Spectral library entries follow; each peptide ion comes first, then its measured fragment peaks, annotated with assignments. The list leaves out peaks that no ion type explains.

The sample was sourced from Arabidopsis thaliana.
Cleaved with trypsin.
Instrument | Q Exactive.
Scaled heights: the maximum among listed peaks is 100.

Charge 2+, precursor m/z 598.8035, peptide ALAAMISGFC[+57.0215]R
(120.0820) 64 "immonium F"
(157.1350) 70 "a2"
(175.0900) 4 "int. AM-CO"
(175.1200) 22 "y1"
(183.1140) 5 "int. IS-H2O"
(185.1300) 80 "b2"
(201.1250) 16 "int. IS"
(203.0850) 4 "int. AM"
(256.1670) 66 "b3"
(274.1240) 17 "int. AAM"
(299.2100) 13 "a4"
(318.1240) 7 "y2-NH3"
(327.2050) 26 "b4"
(387.2090) 12 "int. LAAM"
(458.2450) 7 "b5"
(539.2440) 38 "y4"
(626.2750) 100 "y5"
(739.3600) 90 "y6"
(853.3780) 4 "y7-NH3"
(870.4020) 76 "y7"
(941.4400) 51 "y8"
(1012.4750) 71 "y9"
Confidence: 0.99

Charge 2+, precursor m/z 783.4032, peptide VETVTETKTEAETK
(129.1030) 28 "y1-H2O"
(130.0870) 5 "y1-NH3"
(147.1140) 24 "y1"
(201.1250) 55 "a2"
(229.1200) 62 "b2"
(230.1520) 21 "y2-H2O"
(231.1000) 9 "int. ET"
(248.1620) 49 "y2"
(302.1730) 5 "a3"
(312.1560) 53 "b3-H2O"
(330.1680) 50 "b3"
(411.2300) 15 "b4-H2O"
(429.2360) 5 "b4"
(448.2430) 16 "y4"
(569.2900) 19 "y10++"
(577.2840) 7 "y5"
(618.8270) 7 "y11++"
(669.3470) 37 "y12++"
(678.3380) 21 "y6"
(724.8700) 6 "y13-H2O++"
(733.8690) 6 "y13++"
(734.3730) 8 "y13++ M+1"
(774.3980) 16 "p-H2O++"
(806.4360) 21 "y7"
(907.4780) 39 "y8"
(1036.5220) 35 "y9"
(1119.5660) 8 "y10-H2O"
(1137.5710) 100 "y10"
(1236.6350) 27 "y11"
(1319.6730) 7 "y12-H2O"
(1337.6890) 23 "y12"
Confidence: 0.99

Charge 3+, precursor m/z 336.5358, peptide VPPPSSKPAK
(129.1030) 69 "y1-H2O"
(130.0870) 17 "y1-NH3"
(141.1020) 3 "int. PA-CO"
(147.1140) 25 "y1"
(157.0980) 4 "int. PS-CO"
(158.1060) 9 "y3++"
(167.1190) 5 "int. PP-CO"
(169.0990) 3 "int. PA"
(169.1350) 28 "a2"
(185.0930) 4 "int. PS"
(195.1140) 14 "int. PP"
(197.1300) 13 "b2"
(198.1250) 4 "int. SK-H2O"
(216.1360) 12 "int. SK"
(218.1510) 13 "y2"
(254.1150) 4 "int. PSS-H2O"
(271.1620) 4 "y8+++"
(272.1270) 3 "int. PSS"
(282.1440) 3 "int. PPS"
(297.1950) 9 "y3-H2O"
(303.5130) 30 "y9+++"
(309.1850) 3 "y6++"
(315.2050) 45 "y3"
(348.7060) 20 "y7-H2O++"
(357.7120) 55 "y7++"
(397.2340) 27 "y8-H2O++"
(400.2220) 23 "int. PSSK"
(406.2390) 100 "y8++"
(454.7640) 5 "y9++"
(466.2340) 4 "int. PPPSS"
(497.2760) 27 "int. PPSSK"
(530.3320) 5 "y5"
(568.3140) 4 "int. PSSKPA"
(594.3250) 4 "int. PPPSSK"
(599.3520) 3 "y6-H2O"
(617.3650) 22 "y6"
(696.4030) 10 "y7-H2O"
(714.4190) 92 "y7"
(811.4640) 12 "y8"
Confidence: 0.99